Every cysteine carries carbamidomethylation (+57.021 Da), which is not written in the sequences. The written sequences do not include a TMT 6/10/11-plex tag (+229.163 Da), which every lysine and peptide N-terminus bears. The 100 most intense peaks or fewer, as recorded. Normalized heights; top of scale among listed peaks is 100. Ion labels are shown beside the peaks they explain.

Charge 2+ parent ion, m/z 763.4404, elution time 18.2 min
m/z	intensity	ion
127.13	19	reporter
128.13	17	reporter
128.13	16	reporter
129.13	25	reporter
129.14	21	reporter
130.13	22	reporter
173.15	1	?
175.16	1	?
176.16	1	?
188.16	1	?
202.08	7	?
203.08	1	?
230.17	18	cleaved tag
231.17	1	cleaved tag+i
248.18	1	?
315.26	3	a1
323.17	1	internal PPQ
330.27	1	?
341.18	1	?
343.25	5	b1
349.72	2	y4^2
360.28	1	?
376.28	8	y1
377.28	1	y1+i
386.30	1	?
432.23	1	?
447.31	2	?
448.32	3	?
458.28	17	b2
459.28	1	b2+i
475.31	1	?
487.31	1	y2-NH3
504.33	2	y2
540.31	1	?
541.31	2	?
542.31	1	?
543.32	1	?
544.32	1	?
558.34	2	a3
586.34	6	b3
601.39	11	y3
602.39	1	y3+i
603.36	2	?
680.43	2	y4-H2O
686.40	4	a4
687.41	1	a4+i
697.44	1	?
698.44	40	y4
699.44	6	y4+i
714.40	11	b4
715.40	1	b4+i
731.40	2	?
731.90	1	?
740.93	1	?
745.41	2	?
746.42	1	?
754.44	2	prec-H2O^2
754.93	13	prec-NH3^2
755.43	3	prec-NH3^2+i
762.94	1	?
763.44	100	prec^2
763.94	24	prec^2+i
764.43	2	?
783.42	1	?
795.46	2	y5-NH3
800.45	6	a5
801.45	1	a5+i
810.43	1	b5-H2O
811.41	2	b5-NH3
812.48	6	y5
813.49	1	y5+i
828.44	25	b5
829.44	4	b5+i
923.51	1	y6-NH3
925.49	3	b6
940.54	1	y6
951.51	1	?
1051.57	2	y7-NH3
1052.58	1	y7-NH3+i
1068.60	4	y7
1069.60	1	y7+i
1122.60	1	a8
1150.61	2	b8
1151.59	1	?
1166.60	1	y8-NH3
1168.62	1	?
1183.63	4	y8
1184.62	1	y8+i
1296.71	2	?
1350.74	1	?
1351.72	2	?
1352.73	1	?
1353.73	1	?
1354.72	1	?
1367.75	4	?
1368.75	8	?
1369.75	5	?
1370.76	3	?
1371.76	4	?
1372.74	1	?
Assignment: LDQQNPPQK
Match probability: 0.99
Modifications: only the fixed ones; Elemental formula: C61[13C]8H114N16[15N]2O20; Theoretical neutral mass: 1524.8666 Da; Matched intensity: 86%; Cleavages seen: 8 of 8

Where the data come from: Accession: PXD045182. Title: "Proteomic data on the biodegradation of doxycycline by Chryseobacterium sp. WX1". This one is from Chryseobacterium sp. P567. Conditions of this sample: strain: WX1; material: cells; time: 24 h; medium: doxycycline degradation medium. Protease: trypsin. The mass spectrometer used was Orbitrap Exploris 480, with HCD as the fragmentation method.